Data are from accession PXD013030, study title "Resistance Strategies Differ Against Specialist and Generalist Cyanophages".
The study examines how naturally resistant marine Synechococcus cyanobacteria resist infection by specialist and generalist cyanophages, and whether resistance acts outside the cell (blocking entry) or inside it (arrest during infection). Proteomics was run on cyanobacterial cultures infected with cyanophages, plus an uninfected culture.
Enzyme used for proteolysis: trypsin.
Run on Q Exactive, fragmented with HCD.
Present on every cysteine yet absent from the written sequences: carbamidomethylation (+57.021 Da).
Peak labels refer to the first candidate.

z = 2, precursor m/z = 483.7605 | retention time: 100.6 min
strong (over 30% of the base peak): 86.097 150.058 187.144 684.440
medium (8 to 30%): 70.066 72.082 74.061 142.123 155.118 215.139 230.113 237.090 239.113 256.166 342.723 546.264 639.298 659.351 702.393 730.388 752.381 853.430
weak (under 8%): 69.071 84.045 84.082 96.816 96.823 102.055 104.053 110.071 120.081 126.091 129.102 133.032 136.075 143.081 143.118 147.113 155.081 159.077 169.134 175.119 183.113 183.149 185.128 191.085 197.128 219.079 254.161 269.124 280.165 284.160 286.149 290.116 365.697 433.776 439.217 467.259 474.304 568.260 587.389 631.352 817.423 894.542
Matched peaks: 147.113 y1, 439.217 y3, 568.260 y4, 639.298 y5, 752.381 y6, 853.430 y7, 215.139 b2, 129.102 y1-H2O, 197.128 b2-H2O, 187.144 a2, 74.061 immonium T, 84.045 immonium E-H2O, 84.082 immonium K-NH3, 86.097 immonium L/I, 102.055 immonium E, 136.075 immonium Y
Best match: ITLAEYEK
Confidence: 99%
Chemical formula: C44H71N9O15; Theoretical neutral mass: 965.5070 Da; Precursor error: -0.5 ppm; Order taken from the database: Y6-E7